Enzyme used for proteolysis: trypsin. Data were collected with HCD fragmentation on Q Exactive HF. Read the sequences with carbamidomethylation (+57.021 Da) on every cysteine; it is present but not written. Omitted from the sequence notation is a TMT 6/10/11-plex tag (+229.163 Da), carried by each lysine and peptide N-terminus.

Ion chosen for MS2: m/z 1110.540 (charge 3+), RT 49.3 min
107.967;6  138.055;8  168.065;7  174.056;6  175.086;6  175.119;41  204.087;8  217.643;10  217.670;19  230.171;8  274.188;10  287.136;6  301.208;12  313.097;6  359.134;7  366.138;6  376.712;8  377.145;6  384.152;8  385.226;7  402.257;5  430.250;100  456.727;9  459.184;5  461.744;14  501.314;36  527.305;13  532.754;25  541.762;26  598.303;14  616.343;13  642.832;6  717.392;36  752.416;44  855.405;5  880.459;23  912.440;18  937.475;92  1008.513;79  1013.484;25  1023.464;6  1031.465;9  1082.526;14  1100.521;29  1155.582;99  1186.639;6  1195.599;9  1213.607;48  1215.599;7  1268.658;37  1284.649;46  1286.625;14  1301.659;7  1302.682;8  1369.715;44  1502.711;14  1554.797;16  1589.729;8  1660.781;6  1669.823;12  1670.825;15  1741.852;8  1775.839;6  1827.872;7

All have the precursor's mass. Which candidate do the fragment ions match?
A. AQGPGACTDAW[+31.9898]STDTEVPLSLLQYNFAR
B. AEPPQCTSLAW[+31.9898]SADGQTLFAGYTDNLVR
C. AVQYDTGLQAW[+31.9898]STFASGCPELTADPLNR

The answer is AEPPQCTSLAW[+31.9898]SADGQTLFAGYTDNLVR, option B. Compare the matched b and y ions: 2 for A, 27 for B and 2 for C.

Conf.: strong
Peak assignments:
175.119: y(1)
274.188: y(2)
501.314: y(4)
616.343: y(5)
717.392: y(6)
880.459: y(7)
937.475: y(8)
1008.513: y(9)
1155.582: y(10)
1268.658: y(11)
1369.715: y(12)
1554.797: y(14)
1669.823: y(15)
1827.872: y(17)
301.208: b(1)
430.250: b(2)
527.305: b(3)
752.416: b(5)
912.440: b(6)
1013.484: b(7)
1100.521: b(8)
1213.607: b(9)
1284.649: b(10)
1502.711: b(11)
1589.729: b(12)
1660.781: b(13)
1775.839: b(14)
1082.526: b(8)-18
1195.599: b(9)-18
402.257: a(2)
287.136: int(GQT)
359.134: int(AW[+31.9898]S-18)
377.145: int(AW[+31.9898]S)
230.171: cleaved tag
1670.825: y(15) isotope